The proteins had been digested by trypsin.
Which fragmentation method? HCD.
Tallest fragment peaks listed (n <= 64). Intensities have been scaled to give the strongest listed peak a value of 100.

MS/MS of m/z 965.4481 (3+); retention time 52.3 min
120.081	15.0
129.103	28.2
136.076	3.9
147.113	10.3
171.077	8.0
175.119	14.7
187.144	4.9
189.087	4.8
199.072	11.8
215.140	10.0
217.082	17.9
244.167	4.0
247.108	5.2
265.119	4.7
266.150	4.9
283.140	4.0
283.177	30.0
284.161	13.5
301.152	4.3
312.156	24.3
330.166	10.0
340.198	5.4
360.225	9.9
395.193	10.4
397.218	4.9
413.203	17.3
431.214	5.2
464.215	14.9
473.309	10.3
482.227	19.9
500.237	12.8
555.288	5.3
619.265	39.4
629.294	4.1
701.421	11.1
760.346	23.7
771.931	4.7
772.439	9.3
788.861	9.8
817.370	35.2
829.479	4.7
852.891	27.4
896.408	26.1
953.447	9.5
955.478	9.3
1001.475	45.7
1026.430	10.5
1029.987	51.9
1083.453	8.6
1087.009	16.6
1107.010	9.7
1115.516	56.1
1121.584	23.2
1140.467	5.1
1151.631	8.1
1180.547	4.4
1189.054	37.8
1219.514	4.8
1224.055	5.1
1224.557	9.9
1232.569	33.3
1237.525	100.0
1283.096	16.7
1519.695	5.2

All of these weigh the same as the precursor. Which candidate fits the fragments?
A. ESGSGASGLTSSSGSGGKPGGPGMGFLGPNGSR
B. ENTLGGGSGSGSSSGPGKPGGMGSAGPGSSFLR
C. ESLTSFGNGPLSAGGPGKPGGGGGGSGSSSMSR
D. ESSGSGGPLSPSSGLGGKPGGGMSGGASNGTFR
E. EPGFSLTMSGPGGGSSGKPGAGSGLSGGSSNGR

Answer: C

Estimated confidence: secure, 99%
Peak assignments:
y1 175.119
y12 1026.430
y13 1083.453
y14 1140.467
y15 1237.525
y15^2+ 619.265
y18 1519.695
y18^2+ 760.346
y19^2+ 788.861
y20^2+ 817.370
y21^2+ 852.891
y22^2+ 896.408
y24^2+ 1001.475
y25^2+ 1029.987
y26^2+ 1087.009
y27^2+ 1115.516
y28^2+ 1189.054
y29^2+ 1232.569
y30^2+ 1283.096
b2 217.082
b3 330.166
b4 431.214
y15-H2O 1219.514
y27-NH3^2+ 1107.010
y28-NH3^2+ 1180.547
y29-NH3^2+ 1224.055
b2-H2O 199.072
b3-H2O 312.156
b4-H2O 413.203
b5-H2O 500.237
a2 189.087
LT-CO internal 187.144
LT internal 215.140
AGGP internal 283.140
PGK internal 283.177
GPGK internal 340.198
imm F 120.081
y29-NH3^2+ isotope 1224.557